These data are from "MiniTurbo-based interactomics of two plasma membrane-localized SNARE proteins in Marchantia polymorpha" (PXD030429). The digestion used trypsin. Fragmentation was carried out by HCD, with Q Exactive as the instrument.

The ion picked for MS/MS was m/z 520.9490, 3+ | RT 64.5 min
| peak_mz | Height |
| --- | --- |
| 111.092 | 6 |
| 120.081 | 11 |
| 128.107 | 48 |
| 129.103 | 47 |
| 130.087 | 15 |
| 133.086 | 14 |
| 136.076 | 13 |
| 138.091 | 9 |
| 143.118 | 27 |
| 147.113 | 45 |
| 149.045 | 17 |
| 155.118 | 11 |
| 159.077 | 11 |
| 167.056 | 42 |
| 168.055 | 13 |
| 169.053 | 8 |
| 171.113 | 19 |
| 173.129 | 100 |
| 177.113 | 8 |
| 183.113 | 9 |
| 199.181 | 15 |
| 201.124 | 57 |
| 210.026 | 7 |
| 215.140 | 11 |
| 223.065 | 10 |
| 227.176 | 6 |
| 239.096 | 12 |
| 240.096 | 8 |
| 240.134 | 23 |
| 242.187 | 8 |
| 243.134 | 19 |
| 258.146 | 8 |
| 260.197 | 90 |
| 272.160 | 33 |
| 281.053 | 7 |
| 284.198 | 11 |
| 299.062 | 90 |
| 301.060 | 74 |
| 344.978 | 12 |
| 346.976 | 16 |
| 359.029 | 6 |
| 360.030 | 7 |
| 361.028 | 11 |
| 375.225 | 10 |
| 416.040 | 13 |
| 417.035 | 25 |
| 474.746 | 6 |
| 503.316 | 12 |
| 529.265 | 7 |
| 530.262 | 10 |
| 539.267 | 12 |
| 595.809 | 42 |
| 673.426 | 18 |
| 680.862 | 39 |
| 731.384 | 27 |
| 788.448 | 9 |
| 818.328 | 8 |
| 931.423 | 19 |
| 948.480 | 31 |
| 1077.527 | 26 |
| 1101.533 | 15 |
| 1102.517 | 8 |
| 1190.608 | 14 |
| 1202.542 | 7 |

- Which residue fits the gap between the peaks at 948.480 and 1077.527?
  The residue mass of glutamate (E) is 129.043, which matches the gap of 129.047.

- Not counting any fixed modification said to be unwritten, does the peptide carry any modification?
  The answer is yes: carbamidomethylation on C7.

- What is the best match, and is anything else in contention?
  1. VTGLLEC(cam)DGIKDIK, confident

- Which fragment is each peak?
  a2: 173.129
y2: 260.197
b2: 201.124
y1-H2O: 129.103
y1: 147.113
y10^2: 595.809
y12^2: 680.862
internal-TGL: 272.160
y8: 948.480
internal-GL-CO: 143.118
y13^2: 731.384
y9: 1077.527
b3-H2O: 240.134
internal-LE: 243.134
internal-GL: 171.113
y6: 673.426
y1-NH3: 130.087
internal-LL-CO: 199.181
y10: 1190.608
y4: 503.316
y9^2: 539.267
internal-LE-CO: 215.140
internal-TG: 159.077
internal-GLL: 284.198
y3: 375.225
y9-H2O^2: 530.262
b2-H2O: 183.113
y7: 788.448
b3: 258.146
y2-H2O: 242.187
y8^2: 474.746
internal-LL: 227.176

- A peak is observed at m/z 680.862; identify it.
  m/z 680.862 is assigned as y12^2, that is, the last 12 residues (GLLECDGIKDIK), charge 2+.

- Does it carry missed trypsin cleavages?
  1; cleavage was missed after K11.

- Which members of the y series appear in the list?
  y1, y2, y3, y4, y6, y7, y8, y9, y10, y12 and y13.